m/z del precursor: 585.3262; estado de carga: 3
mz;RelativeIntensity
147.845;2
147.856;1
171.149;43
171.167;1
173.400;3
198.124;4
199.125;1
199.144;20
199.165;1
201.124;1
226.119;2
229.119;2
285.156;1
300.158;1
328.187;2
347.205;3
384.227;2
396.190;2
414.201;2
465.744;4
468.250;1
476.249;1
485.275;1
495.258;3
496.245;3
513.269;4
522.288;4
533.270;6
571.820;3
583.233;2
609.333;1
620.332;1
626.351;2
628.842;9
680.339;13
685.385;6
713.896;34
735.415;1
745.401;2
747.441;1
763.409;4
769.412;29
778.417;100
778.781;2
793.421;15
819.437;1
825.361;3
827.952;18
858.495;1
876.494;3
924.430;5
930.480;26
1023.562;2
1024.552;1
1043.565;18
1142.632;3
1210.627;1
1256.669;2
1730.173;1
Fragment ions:
* 347.21 = y3 +ATR
* 476.25 = y4 +E
* 533.27 = y5 +G
* 680.34 = y6 +F
* 793.42 = y7 +L
* 930.48 = y8 +H
* 465.74 = y8^2
* 1043.57 = y9 +L
* 522.29 = y9^2
* 1142.63 = y10 +V
* 571.82 = y10^2
* 1256.67 = y11 +N
* 628.84 = y11^2
* 685.39 = y12^2 +L
* 713.90 = y13^2 +G
* 778.42 = y14^2 +E
* 827.95 = y15^2 +V
* 199.14 = b2 +VV
* 328.19 = b3 +E
* 620.33 = y11-NH3^2
* 769.41 = y14-H2O^2
* 819.44 = y15-NH3^2
* 171.15 = a2
* 201.12 = VE-CO internal
* 229.12 = VE internal
* 285.16 = GLN internal
* 300.16 = EGL internal
* 384.23 = GLNV internal
* 414.20 = EGLN internal
What it could be:
#1 VVEGLNVLHLFGEATR	confident
Mods: none; Elemental formula: C79H128N22O23; Monoisotopic mass: 1752.9523 Da; Error: +2.6 ppm; Share of listed intensity explained: 86%; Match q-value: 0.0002; From protein: Coproheme decarboxylase (FEAC_07300, A0A0D8FWF2); Residues: 28-43; Taxon: Ferrimicrobium acidiphilum; Precursor neutral mass: 1752.957 Da; Stretches of unproven order: A14-R16

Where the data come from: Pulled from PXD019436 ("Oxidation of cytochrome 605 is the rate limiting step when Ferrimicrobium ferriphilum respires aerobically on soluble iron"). Sample organism: Ferrimicrobium acidiphilum DSM 19497. The sample: run type: fraction series; strain: DSM 19497; material: cells; fraction: basic reverse phase fraction 05. The proteins underwent trypsin digestion. Acquisition details: instrument Orbitrap Fusion, fragmentation HCD.